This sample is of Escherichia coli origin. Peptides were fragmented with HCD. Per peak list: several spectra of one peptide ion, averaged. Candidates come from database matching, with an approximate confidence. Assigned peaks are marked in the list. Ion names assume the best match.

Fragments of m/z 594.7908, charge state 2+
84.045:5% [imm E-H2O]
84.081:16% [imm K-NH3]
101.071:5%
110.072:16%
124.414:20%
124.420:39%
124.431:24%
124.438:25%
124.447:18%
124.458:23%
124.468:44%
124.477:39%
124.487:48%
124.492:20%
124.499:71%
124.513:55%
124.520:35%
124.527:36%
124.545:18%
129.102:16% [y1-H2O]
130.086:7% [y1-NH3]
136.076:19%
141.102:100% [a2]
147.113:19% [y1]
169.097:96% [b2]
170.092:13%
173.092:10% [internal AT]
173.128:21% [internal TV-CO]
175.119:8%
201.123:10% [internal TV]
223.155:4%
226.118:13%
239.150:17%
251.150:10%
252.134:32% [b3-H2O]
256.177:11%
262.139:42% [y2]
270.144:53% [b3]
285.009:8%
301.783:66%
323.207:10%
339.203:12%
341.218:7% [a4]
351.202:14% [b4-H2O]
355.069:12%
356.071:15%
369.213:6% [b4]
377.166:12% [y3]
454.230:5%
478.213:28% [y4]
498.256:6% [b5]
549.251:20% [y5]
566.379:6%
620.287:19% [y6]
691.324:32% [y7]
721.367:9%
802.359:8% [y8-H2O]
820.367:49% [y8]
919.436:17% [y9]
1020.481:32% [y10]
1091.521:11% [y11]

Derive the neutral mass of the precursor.
1187.567 Da, from (m/z − 1.00728) × 2.

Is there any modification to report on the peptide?
No, there is none to report.

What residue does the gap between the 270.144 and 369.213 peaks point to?
Subtraction gives 99.069, which matches the residue mass of valine (V) (99.068).

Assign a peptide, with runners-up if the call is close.
PATVEAAATDDK 0.99

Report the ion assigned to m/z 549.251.
The annotation at m/z 549.251 is y5, which stands for the last 5 residues (ATDDK), charge 1+.

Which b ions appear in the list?
b2, b3, b4 and b5.

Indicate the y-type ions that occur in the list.
y1, y2, y3, y4, y5, y6, y7, y8, y9, y10 and y11.